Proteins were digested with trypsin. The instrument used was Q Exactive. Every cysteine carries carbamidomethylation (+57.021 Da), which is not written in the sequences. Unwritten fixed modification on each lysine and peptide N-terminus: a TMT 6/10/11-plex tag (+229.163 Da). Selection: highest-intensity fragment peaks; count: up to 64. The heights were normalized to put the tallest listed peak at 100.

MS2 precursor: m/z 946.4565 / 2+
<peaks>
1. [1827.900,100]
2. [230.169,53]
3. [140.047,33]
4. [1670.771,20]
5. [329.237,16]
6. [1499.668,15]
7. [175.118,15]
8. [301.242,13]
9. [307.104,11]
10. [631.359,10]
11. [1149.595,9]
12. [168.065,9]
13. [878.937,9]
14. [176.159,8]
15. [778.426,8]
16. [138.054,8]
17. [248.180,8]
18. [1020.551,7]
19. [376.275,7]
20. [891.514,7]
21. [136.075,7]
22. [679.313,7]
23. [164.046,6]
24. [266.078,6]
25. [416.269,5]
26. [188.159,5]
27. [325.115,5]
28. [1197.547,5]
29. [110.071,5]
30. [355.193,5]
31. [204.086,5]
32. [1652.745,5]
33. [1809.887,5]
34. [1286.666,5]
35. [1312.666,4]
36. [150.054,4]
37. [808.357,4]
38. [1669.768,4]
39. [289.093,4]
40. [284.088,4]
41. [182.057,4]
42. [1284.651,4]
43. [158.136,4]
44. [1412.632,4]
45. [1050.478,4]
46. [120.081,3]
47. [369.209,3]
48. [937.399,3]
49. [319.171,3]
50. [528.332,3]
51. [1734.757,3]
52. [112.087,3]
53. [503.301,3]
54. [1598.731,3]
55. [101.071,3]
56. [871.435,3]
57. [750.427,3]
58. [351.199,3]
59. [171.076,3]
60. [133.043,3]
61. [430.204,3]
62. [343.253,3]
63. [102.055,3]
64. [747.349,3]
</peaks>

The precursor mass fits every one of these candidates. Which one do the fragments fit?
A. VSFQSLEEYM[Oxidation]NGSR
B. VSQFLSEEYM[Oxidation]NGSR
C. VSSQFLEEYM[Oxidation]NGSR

Answer: C

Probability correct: 99%
Assignments:
230.169 tag ion
329.237 b1
1499.668 y13-CH4SO
175.118 y1
301.242 a1
631.359 b4
1149.595 b8
778.426 b5
1020.551 b7
891.514 b6
136.075 imm Y
679.313 y6-CH4SO
416.269 b2
1197.547 y10-CH4SO
1312.666 b9
808.357 y7-CH4SO
1412.632 y12-CH4SO
1050.478 y9-CH4SO
120.081 imm F
937.399 y8-CH4SO
319.171 y3
112.087 imm R-NH3
503.301 b3
101.071 imm Q
102.055 imm E